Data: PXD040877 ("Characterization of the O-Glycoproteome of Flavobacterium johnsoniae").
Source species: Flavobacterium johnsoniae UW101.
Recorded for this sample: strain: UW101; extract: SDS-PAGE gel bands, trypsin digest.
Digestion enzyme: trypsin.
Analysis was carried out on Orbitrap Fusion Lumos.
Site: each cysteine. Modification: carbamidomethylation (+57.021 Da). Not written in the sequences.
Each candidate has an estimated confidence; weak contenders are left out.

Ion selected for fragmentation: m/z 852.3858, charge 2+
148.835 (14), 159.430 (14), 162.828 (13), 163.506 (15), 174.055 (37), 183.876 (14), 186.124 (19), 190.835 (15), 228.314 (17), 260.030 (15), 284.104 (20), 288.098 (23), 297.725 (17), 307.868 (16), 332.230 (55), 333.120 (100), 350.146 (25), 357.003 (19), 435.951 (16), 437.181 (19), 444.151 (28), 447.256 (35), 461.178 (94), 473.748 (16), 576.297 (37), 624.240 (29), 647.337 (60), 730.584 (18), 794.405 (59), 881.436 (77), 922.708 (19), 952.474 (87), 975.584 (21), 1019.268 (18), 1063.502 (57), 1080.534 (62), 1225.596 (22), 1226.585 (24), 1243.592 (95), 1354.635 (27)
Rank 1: NW[Dioxidation]QYQASFAEDGKK, 90%
Modified residues: dioxidation on W2 | Elemental formula: C75H106N20O26 | Calculated monoisotopic mass: 1702.7587 Da | Error: -1.0 ppm | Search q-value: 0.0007 | Taxon: Flavobacterium johnsoniae | Stretches of unproven order: N1-W2, G12-K14
Peak annotations:
186.124: internal-GK
332.230: y3
333.120: b2
444.151: b3-NH3
447.256: y4
461.178: b3
576.297: y5
624.240: b4
647.337: y6
794.405: y7
881.436: y8
952.474: y9
1063.502: y10-NH3
1080.534: y10
1225.596: y11-H2O
1243.592: y11
1354.635: y12-NH3